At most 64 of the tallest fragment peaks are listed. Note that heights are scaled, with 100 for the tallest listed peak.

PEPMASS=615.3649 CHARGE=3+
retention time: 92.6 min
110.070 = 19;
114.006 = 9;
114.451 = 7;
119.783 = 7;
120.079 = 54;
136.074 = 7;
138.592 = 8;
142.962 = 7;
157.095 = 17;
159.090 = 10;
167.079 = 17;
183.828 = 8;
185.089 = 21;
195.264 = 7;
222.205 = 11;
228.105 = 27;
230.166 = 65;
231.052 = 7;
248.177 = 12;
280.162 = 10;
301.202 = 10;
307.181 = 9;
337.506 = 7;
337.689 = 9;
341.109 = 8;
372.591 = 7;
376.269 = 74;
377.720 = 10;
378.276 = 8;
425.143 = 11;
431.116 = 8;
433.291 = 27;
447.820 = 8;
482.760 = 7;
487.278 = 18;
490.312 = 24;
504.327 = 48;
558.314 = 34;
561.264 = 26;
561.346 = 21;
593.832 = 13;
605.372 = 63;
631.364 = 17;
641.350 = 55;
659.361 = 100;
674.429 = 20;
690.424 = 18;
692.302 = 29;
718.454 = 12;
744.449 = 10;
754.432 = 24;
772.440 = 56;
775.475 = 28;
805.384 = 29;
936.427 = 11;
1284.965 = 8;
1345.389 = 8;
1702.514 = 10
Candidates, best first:
- [+229.1629]-AWATIPSLGLTQK[+229.1629]: confident
Modified residues: a TMT 6/10/11-plex tag on the N-terminus and a TMT 6/10/11-plex tag on K13 | Molecular formula: C80[13C]8H144N18[15N]2O22 | Calculated monoisotopic mass: 1843.0973 Da | Precursor error: -13.2 ppm | Explained intensity: 51% | Bonds covered: 10 of 12 | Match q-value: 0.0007 | Neutral mass: 1843.073 Da | Residues the ladder does not order: P6-L8
Matched peaks:
159.090  immonium W
230.166  tag ion
301.202  b1
376.269  y1
487.278  b2
504.327  y2
558.314  b3
605.372  y3
631.364  a4
641.350  b4-H2O
659.361  b4
718.454  y4
744.449  a5
754.432  b5-H2O
772.440  b5
775.475  y5

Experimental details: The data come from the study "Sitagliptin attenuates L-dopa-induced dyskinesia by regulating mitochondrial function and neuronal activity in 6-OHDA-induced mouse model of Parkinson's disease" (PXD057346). In terms of species, the sample is from Mus musculus. The study tests whether sitagliptin, an antidiabetic drug, reduces L-dopa-induced dyskinesia in a mouse model of Parkinson's disease made by unilateral 6-OHDA lesion. Lesioned mice received L-dopa with vehicle or with sitagliptin for 11 days, and striatal proteomes were compared by TMT 11-plex labelling with high-pH fractionation. Sample conditions: run type: fraction series; material: striatum; mixed conditions: vehicle + L-dopa and sitagliptin + L-dopa; fraction: fraction 07. Proteolysis: trypsin. Acquisition: HCD on Orbitrap Exploris 240.